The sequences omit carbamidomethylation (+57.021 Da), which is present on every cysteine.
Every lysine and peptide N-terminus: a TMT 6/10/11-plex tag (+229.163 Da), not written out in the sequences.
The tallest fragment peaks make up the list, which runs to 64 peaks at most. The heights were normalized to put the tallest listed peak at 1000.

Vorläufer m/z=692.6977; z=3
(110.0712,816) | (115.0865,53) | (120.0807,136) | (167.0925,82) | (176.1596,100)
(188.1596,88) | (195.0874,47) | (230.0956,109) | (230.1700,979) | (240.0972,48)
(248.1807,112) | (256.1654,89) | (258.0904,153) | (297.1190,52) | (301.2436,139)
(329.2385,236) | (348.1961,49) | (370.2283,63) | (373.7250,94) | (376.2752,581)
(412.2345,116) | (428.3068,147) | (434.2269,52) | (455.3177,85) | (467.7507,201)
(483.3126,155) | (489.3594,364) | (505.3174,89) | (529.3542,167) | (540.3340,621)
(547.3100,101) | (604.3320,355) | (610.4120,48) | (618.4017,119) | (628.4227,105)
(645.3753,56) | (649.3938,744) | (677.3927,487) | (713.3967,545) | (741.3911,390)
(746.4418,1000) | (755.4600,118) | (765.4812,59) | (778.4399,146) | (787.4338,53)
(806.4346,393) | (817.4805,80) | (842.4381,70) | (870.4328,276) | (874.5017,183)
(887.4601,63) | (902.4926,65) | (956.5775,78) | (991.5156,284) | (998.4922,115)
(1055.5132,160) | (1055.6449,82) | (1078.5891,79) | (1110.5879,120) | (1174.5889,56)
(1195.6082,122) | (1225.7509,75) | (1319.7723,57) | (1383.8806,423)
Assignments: 746.44 is y(4) | 230.17 is tag ion | 110.07 is imm. H | 649.39 is y(3) | 540.33 is b(4)-CH4SO | 376.28 is y(1) | 713.40 is a(5) | 677.39 is b(5)-CH4SO | 806.43 is b(6)-CH4SO | 741.39 is b(5) | 489.36 is y(2) | 604.33 is b(4) | 991.52 is b(8)-CH4SO | 870.43 is b(6) | 874.50 is y(6) | 1055.51 is b(8) | 483.31 is b(3)-CH4SO | 258.09 is int. PC | 120.08 is imm. F | 1195.61 is b(10)-CH4SO | 998.49 is b(7) | 230.10 is int. PC-CO | 547.31 is b(3) | 373.73 is y(4)++ | 167.09 is int. GH-CO | 817.48 is y(5) | 1078.59 is y(8) | 842.44 is a(6) | 370.23 is b(2)-CH4SO | 434.23 is b(2) | 195.09 is int. GH
Candidate: M[Oxidation]GLGHEQGFGAPCLK
Confidence: 0.99
Runners-up: none close
Modifications: oxidation on M1 | Elemental formula: C85[13C]8H148N22[15N]2O25S2 | Mass error: +0.7 ppm | Bond coverage: 13 of 14 | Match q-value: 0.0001 | Taxon: Homo sapiens | Residues the ladder does not order: M1-G2

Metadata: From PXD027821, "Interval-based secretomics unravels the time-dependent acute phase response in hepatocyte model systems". The origin of the sample is Homo sapiens. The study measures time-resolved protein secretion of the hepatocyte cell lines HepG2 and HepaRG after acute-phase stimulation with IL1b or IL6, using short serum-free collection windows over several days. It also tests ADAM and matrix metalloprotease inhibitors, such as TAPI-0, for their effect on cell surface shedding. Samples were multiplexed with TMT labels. Sample conditions: material: secretome (cell culture supernatant). The digest was prepared with trypsin. Instrument used: Q Exactive.